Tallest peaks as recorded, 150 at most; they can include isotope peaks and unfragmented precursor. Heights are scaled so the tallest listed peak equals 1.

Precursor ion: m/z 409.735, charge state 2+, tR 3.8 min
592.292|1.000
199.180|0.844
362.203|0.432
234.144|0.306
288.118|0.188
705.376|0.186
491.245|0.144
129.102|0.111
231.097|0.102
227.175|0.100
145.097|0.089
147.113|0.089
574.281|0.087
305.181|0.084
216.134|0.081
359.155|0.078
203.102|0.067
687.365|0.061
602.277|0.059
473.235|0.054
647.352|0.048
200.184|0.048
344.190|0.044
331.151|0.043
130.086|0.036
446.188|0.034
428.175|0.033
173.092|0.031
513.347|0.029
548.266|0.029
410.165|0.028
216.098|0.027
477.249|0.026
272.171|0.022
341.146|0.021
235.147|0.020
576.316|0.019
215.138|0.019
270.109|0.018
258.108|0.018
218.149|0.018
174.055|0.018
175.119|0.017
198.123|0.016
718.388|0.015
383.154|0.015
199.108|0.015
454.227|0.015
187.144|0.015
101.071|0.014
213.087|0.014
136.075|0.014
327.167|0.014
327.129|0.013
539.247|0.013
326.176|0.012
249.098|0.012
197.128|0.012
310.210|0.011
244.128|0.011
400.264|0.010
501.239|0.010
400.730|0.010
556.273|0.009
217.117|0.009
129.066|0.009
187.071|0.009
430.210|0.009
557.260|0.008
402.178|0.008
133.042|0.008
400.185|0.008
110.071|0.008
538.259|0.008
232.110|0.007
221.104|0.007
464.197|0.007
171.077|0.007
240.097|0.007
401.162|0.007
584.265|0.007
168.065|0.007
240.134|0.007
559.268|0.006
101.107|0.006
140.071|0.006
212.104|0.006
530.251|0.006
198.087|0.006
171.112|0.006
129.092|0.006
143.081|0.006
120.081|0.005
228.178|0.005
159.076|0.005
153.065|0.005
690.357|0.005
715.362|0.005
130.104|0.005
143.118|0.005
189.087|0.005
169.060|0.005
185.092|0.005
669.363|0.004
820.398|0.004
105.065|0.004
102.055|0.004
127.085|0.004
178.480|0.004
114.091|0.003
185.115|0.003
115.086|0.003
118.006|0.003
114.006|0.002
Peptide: LITEGASK (prob. 0.99)
PTMs: none | Formula: C35H63N9O13 | Calculated mass: 817.4545 Da | Intensity explained: 82% | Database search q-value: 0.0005 | Neutral mass: 817.455 Da
Fragment annotation:
101.071: internal GA-28
101.107: imm. K
102.055: imm. E
129.066: internal GA
129.102: y1-18
130.086: y1-17
130.104: y1-18 isotope
147.113: y1
159.076: internal AS
169.060: internal EG-18
173.092: y4-17(2+)
187.071: internal EG
187.144: internal IT-28
197.128: internal IT-18
198.087: internal GAS-18
199.180: a2
200.184: a2 isotope
203.102: internal TE-28
213.087: internal TE-18
215.138: internal IT
216.098: internal GAS
216.134: y2-18
217.117: y2-17
227.175: b2
228.178: b2 isotope
231.097: internal TE
234.144: y2
235.147: y2 isotope
240.097: internal EGA-18
258.108: internal EGA
270.109: internal TEG-18
288.118: internal TEG
305.181: y3
310.210: b3-18
344.190: y4-18
359.155: internal TEGA
362.203: y4
400.730: precursor-18(2+)
473.235: y5-18
491.245: y5
574.281: y6-18
592.292: y6
687.365: y7-18
705.376: y7

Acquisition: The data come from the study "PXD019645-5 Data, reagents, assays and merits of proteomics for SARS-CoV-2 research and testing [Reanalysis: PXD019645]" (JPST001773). The peptides result from digestion with trypsin. Recorded on Orbitrap Fusion Lumos.